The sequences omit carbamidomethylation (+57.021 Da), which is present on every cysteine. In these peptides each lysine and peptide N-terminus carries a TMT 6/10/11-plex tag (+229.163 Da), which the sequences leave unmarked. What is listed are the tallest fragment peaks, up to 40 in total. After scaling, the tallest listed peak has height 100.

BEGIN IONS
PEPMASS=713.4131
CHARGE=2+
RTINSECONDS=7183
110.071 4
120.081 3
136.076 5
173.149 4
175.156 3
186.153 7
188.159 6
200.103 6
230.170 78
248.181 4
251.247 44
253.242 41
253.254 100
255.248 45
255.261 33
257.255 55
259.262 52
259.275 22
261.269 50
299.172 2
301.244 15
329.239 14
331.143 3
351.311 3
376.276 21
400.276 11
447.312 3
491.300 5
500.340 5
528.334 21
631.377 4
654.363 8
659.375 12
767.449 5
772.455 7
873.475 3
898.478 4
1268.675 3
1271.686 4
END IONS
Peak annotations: imm Y = 136.076 | intact tag = 230.170 | a1 = 301.244 | b1 = 329.239 | y1 = 376.276 | b2 = 400.276 | y2 = 491.300 | a3 = 500.340 | b3 = 528.334 | a4 = 631.377 | y3 = 654.363 | b4 = 659.375 | y4 = 767.449 | b5 = 772.455
Proposed peptide: VAQMLYDK [confident]
Modifications: only the fixed ones; Intensity explained: 29%; Cleavages seen: 7 of 7; Protein's organism: Mytilus galloprovincialis

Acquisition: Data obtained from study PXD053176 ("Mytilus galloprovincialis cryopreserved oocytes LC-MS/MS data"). Organism of origin: Mytilus galloprovincialis. Experimental condition: material: oocytes; multiplexed conditions: seawater control, DMSO 1.5 M, ethylene glycol 1.5 M, each cryoprotectant with flash freezing or monitored slow freezing; fraction: 5. Digested with trypsin. The experiment used LTQ Orbitrap Elite as its mass spectrometer.